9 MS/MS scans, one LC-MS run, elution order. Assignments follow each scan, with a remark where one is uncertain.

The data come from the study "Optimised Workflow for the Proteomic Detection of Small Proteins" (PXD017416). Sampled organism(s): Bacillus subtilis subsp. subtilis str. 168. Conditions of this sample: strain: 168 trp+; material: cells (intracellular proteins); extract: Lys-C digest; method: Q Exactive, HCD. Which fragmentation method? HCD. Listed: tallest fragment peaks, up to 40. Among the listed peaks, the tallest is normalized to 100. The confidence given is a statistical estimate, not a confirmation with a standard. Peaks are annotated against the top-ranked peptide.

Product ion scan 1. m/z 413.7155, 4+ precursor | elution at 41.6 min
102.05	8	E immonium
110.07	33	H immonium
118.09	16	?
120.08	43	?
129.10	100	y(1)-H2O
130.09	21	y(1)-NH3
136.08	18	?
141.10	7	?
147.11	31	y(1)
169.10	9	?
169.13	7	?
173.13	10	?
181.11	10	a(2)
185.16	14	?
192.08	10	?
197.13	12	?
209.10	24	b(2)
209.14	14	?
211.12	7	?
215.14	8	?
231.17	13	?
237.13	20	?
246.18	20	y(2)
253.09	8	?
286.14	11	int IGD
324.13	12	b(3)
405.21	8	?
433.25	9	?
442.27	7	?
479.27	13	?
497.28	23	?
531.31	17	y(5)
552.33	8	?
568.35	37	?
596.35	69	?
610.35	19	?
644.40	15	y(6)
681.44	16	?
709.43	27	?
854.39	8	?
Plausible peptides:
#1 AHDENNQAKIGDIVK (0.90)
Error: +0.2 ppm; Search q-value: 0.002; Protein: Small ribosomal subunit protein uS17 (rpsQ, P12874); Protein's organism: Bacillus subtilis; Measured neutral mass: 1650.833 Da

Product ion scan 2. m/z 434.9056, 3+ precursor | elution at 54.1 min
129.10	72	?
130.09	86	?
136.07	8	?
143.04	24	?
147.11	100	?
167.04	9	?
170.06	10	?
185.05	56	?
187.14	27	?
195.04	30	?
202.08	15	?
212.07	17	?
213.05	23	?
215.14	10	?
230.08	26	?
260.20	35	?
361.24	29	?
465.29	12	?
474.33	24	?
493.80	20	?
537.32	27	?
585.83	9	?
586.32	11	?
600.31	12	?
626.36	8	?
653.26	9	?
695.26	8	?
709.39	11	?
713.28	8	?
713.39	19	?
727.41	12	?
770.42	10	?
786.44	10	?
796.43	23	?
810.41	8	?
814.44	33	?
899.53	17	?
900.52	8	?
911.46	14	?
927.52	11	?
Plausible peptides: none found
Measured neutral mass: 1301.695 Da

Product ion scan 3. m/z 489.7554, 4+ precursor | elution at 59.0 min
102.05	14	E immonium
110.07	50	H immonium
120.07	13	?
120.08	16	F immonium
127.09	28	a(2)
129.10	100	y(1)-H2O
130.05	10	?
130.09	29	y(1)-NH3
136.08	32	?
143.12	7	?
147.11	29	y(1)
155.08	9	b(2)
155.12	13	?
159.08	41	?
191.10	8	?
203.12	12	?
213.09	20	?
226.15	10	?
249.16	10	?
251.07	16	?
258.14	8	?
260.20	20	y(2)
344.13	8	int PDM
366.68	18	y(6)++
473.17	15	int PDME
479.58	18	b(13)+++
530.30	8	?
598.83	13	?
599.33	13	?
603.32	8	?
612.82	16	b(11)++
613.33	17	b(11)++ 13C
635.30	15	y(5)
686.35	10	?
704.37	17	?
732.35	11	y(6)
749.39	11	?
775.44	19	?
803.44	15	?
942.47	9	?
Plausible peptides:
#1 GPKGELTRTFHPDMEIK (0.90)
Error: -0.5 ppm; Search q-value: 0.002; Protein: Large ribosomal subunit protein uL6 (rplF, P46898); Protein's organism: Bacillus subtilis; Measured neutral mass: 1954.992 Da

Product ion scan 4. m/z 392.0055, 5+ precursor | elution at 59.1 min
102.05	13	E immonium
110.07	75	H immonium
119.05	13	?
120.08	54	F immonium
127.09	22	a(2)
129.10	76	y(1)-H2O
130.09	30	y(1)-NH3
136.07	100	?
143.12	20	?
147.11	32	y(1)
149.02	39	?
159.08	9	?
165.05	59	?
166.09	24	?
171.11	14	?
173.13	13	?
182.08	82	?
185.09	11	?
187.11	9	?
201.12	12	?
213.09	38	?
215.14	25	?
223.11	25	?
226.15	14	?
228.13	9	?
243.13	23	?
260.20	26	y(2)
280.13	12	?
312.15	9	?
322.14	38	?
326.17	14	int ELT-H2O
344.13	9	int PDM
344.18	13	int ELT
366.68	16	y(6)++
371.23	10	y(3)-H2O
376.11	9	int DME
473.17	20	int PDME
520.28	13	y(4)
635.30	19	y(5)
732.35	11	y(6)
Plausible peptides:
#1 GPKGELTRTFHPDMEIK (0.90)
Error: -1.2 ppm; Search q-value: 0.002; Protein: Large ribosomal subunit protein uL6 (rplF, P46898); Protein's organism: Bacillus subtilis; Measured neutral mass: 1954.991 Da

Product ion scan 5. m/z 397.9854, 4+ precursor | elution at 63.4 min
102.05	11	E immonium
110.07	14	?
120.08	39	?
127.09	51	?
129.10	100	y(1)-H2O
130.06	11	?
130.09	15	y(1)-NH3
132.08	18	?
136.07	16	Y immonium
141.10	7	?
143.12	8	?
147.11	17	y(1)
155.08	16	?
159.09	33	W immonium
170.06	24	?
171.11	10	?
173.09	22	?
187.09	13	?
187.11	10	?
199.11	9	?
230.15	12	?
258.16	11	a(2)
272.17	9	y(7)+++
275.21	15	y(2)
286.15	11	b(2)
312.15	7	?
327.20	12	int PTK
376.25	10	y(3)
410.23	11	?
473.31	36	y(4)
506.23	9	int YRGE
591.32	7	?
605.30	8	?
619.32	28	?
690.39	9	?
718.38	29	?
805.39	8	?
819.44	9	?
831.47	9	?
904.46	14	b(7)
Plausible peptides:
#1 VWIYRGEVLPTKK (0.98)
Error: -0.8 ppm; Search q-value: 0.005; Protein: Small ribosomal subunit protein uS3 (rpsC, P21465); Protein's organism: Bacillus subtilis; Measured neutral mass: 1587.912 Da

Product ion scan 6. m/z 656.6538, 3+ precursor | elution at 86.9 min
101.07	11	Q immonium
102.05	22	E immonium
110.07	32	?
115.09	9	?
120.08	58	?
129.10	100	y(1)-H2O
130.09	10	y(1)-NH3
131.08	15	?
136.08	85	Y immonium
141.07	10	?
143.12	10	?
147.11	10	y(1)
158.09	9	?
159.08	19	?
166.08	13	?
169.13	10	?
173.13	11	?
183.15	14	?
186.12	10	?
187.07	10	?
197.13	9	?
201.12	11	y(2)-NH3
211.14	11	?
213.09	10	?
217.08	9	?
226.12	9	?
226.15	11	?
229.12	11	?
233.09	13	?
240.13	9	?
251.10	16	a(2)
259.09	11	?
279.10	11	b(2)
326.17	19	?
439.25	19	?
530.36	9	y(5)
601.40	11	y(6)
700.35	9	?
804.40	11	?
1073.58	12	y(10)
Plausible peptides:
#1 YDTGGSSQVDDELAALKAK (0.90)
Error: -4.5 ppm; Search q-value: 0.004; Protein: Phage shock protein A homolog (ydjF, P54617); Protein's organism: Bacillus subtilis; Measured neutral mass: 1966.940 Da

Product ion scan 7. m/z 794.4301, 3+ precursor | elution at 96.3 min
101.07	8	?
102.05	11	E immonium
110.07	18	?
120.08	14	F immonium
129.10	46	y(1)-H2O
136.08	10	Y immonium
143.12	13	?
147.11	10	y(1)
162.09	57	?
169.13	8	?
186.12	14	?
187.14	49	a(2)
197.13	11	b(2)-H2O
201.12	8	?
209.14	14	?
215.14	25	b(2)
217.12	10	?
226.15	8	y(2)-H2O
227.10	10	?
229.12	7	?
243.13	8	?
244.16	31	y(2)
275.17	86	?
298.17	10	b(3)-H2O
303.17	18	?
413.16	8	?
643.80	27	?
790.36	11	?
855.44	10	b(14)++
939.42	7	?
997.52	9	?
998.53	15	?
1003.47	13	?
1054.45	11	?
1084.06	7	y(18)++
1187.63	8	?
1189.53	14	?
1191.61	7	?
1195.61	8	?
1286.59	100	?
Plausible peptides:
#1 TITAPYKYPREIEFVESLPK (0.60)
Measured neutral mass: 2380.268 Da

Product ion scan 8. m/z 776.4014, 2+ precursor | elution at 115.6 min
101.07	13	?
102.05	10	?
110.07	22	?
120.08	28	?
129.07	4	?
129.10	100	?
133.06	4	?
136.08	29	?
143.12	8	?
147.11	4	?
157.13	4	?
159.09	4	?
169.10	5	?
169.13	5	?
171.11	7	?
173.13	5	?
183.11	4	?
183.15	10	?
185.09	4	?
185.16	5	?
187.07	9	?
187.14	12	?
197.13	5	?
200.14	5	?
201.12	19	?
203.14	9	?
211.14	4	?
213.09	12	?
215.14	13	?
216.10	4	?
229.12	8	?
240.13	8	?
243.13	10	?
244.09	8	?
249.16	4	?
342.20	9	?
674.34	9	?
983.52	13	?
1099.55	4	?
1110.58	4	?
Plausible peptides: unidentified
Measured neutral mass: 1550.788 Da

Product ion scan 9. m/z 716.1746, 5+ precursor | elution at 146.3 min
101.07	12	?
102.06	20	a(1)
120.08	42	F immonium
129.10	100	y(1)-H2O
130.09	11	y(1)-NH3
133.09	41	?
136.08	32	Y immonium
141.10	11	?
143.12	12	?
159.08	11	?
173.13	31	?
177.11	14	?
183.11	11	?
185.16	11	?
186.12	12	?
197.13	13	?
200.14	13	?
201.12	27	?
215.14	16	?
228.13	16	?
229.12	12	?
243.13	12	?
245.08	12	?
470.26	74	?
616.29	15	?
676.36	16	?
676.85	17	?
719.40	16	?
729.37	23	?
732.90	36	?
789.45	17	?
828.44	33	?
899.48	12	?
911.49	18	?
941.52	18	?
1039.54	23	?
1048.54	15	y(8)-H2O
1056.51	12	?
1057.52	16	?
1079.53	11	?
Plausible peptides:
#1 ENITNPSLIVIGNVVNYHYKLEWFESELKK (0.30)
Measured neutral mass: 3575.837 Da